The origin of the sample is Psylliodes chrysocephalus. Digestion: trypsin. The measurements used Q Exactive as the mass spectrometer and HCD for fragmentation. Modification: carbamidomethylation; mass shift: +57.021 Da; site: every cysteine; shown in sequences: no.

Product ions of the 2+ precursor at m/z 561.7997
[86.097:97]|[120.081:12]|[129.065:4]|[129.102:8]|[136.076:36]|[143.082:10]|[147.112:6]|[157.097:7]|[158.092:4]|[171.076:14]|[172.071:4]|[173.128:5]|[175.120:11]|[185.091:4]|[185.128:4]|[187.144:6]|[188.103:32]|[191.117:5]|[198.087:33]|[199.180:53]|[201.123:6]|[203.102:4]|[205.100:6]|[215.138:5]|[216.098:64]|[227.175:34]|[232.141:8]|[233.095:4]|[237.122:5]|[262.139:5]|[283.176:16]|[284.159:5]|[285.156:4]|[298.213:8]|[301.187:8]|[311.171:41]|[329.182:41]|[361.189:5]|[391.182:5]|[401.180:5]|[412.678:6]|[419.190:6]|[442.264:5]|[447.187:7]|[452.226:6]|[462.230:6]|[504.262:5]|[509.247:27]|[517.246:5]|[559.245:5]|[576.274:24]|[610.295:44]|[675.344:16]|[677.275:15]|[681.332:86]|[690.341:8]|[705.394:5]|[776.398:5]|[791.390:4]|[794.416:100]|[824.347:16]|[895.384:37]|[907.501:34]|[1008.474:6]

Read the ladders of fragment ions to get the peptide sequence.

The uncharged mass of the precursor at m/z 561.7997 (2+) is 1121.585 Da.

The y series goes from the C-terminus, and its starting value is water plus a proton (19.018):
y1 175.120: +156.102 = R
y2 232.141: +57.021 = G
y4 452.226: +220.085 = possibly G + Y (order not shown)
y5 509.247: +57.021 = G
y6 610.295: +101.048 = T
y7 681.332: +71.037 = A
y8 794.416: +113.084 = L/I
y9 907.501: +113.085 = L/I
Subtracting the last y ion from MH+: 215.09 = possibly N + T, or Q + S (order not shown)

From the N-terminus, the b series, with one proton (1.007) as its origin:
b2 216.098: +215.091 = possibly N + T, or Q + S (order not shown)
b3 329.182: +113.084 = L/I
b4 442.264: +113.082 = L/I

These steps get as far as <215.091>LLATG<220.085>GR, leaving the gaps open. Each L may be isoleucine.

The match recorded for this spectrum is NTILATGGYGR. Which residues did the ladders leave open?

215.091 Da is NT, whose residues add up to 215.091.
220.085 Da is GY, whose residues add up to 220.085.
Peptide mass: 1121.583 Da (calculated).

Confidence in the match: 99%
Fragment matches: y8 (794.416), L/I immonium (86.097), y7 (681.332), b2 (216.098), internal IL-CO (199.180), y6 (610.295), b3 (329.182), b3-H2O (311.171), Y immonium (136.076), internal IL (227.175), y9 (907.501), b2-H2O (198.087), a2 (188.103), y5 (509.247), y1 (175.120), internal ILA (298.213), y2 (232.141), a3 (301.187), y4 (452.226), internal TI-CO (187.144), internal TI (215.138), b4 (442.264), y1-NH3 (158.092), internal LA (185.128)